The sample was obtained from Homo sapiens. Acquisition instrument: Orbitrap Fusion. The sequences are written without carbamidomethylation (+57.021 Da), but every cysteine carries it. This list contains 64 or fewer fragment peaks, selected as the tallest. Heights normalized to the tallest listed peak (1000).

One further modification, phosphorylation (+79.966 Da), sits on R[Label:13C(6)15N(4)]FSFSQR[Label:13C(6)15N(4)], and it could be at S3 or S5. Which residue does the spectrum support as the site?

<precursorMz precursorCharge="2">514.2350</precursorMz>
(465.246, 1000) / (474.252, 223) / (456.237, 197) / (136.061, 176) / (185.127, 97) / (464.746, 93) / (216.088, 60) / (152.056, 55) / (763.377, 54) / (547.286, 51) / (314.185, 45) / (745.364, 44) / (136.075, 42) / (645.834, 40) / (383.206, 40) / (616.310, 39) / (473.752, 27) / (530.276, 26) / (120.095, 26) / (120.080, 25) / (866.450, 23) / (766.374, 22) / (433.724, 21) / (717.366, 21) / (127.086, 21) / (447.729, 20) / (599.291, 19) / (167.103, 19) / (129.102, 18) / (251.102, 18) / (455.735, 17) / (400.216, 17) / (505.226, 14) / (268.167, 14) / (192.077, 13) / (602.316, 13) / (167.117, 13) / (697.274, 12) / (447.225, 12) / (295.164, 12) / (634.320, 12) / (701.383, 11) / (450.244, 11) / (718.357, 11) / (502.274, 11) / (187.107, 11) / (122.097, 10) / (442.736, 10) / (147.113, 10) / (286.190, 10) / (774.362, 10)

Placement on S3 fits y3 at 400.216 and y4 at 547.286; placement on S5 does not. Modification site S3, peptide R[Label:13C(6)15N(4)]FS[Phospho]FSQR[Label:13C(6)15N(4)].

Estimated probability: 0.99
Ion assignments:
120.080  imm(F)
167.117  y1-H2O
185.127  y1
286.190  a2
314.185  b2
383.206  b3-H3PO4
400.216  y3
465.246  prec-H3PO4++
505.226  prec-H2O++
530.276  b4-H3PO4
547.286  y4
616.310  y5-H3PO4
697.274  b5-H2O
745.364  b6-H3PO4
763.377  y6-H3PO4